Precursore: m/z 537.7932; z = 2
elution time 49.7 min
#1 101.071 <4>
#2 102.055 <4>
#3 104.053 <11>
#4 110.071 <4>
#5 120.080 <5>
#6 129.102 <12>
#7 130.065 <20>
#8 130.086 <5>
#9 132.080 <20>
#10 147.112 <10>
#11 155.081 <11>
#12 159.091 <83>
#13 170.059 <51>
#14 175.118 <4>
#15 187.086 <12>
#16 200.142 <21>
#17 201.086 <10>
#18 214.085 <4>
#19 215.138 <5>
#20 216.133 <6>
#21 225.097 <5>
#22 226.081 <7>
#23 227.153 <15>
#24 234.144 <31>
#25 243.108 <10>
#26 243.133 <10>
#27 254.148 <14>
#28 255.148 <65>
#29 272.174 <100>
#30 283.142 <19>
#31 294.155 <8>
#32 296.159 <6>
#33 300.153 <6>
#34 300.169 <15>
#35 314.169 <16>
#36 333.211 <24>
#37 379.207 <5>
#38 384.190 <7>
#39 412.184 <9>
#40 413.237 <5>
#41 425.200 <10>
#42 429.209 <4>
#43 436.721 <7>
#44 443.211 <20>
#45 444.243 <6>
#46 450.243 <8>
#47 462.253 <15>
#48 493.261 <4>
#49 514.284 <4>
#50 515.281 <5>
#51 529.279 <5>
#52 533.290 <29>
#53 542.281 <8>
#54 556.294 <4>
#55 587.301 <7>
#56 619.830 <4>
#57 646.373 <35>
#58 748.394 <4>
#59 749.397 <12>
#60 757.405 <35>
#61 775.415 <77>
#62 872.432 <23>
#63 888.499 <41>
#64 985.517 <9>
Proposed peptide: WLELAEVSK 99%
Modifications: none; Molecular formula: C50H79N11O15; Calculated monoisotopic mass: 1073.5757 Da; Mass error: -3.6 ppm; Intensity explained: 59%; Cleavages seen: 8 of 8; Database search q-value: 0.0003; Protein match: Spectrin beta chain (LOC116290061, A0A6P8HCV3); Protein positions: 1407-1415; Residues whose order the peaks leave open: none
Fragment annotation: a2 272.17; Imm-W 159.09; y7 775.42; y8 888.50; y7-18 757.41; y6 646.37; y2 234.14; y5 533.29; y3 333.21; int. ELAE 443.21; int. ELA 314.17; y4 462.25; b2 300.17; y1-18 129.10; int. AE 201.09; int. LE 243.13; y1 147.11; int. AEV 300.15; y4-18 444.24; y2-18 216.13; int. ELA-18 296.16; int. LE-28 215.14; y1-17 130.09; y7-18^2+ 379.21; y5-18 515.28; int. LAEV 413.24; precursor-17^2+ 529.28; Imm-E 102.06; b3 429.21

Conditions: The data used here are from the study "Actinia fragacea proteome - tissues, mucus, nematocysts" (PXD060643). Biological source: Actinia fragacea. Digestion of the proteins employed trypsin. Setup: Q Exactive HF, HCD.